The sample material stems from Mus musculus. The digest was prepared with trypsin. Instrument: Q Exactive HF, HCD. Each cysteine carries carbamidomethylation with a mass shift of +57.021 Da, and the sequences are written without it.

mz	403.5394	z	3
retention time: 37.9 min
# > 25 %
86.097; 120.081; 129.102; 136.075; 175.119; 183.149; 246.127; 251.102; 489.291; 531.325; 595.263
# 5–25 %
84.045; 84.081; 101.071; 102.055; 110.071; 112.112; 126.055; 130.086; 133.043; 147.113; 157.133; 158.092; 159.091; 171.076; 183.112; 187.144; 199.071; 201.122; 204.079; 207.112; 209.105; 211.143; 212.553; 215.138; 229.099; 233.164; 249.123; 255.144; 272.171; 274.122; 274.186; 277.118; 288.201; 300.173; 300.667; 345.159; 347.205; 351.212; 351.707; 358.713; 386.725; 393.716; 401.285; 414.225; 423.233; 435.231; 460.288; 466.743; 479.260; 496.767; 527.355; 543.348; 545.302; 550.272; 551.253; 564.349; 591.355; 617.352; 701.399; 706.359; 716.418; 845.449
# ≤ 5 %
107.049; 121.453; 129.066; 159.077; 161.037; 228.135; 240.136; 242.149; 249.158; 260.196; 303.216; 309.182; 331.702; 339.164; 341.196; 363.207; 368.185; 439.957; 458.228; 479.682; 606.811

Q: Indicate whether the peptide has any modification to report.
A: No modification to report.

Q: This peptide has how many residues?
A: Its length is 9 residues.

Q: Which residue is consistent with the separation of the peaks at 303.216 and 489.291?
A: Taking the difference yields 186.075, in agreement with tryptophan (W), residue mass 186.079.

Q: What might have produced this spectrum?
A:
1) ESFEVQWKR (prob. 99%)

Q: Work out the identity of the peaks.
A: 84.045 = immonium E-H2O, 84.081 = immonium K-NH3, 101.071 = immonium Q, 102.055 = a1, 120.081 = immonium F, 158.092 = y1-NH3, 159.091 = immonium W, 175.119 = y1, 199.071 = b2-H2O, 300.667 = y4-NH3++, 303.216 = y2, 309.182 = y4++, 358.713 = y5++, 414.225 = y6-H2O++, 423.233 = y6++, 489.291 = y3, 496.767 = y7++, 617.352 = y4, 716.418 = y5